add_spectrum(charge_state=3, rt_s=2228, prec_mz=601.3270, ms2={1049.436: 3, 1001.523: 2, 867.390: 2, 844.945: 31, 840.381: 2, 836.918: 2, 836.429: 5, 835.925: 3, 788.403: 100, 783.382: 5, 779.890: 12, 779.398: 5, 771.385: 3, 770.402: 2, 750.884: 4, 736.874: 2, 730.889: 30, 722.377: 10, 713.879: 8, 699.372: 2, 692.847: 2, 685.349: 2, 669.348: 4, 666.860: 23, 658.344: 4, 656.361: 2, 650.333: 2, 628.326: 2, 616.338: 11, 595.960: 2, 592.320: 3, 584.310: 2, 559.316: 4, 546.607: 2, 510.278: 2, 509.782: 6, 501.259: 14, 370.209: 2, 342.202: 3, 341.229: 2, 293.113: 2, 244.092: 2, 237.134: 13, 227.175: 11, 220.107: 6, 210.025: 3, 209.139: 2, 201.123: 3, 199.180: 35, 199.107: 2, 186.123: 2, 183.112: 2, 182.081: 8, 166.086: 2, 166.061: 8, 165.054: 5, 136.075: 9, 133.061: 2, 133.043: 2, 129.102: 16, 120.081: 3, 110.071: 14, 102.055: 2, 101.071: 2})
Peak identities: 509.782 [y9^2+], 559.316 [y10^2+ +V], 616.338 [y11^2+ +N], 666.860 [y12^2+ +T], 730.889 [y13^2+ +Q], 788.403 [y14^2+ +D], 844.945 [y15^2+ +L], 227.175 [b2 +IL], 342.202 [b3 +D], 685.349 [b6 +QTN], 1001.523 [y9-NH3], 658.344 [y12-NH3^2+], 722.377 [y13-NH3^2+], 779.398 [y14-H2O^2+], 779.890 [y14-NH3^2+], 836.429 [y15-NH3^2+], 199.180 [a2], 244.092 [int(DQ)], 101.071 [imm. Q]
Proposed sequence: ILDQTNVSAAAQRRKM
ID confidence: 0.90
Lower-ranked matches: none
Modified residues: none; Formula: C74H132N26O24S; Theoretical neutral mass: 1800.9629 Da; Precursor mass error: -2.0 ppm; Share of listed intensity explained: 62%; Bond coverage: 7 of 15; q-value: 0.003; Source protein: Heterogeneous nuclear ribonucleoprotein U (HNRNPU, Q00839); Organism: Homo sapiens; Observed mass: 1800.959 Da; Cleavage: one end was not made by the enzyme; Residues whose order the peaks leave open: S8-M16

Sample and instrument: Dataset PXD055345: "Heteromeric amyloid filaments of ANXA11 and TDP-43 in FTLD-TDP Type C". Source organism: Homo sapiens. The sample: material: prefrontal cortex, sarkosyl-insoluble filament extract; clinical group: FTLD-TDP type C; extract: sarkosyl-insoluble, chymotrypsin digest; fraction: 3. Protease for the digest: chymotrypsin. The peptide ions were fragmented by HCD; the mass spectrometer was Q Exactive Plus.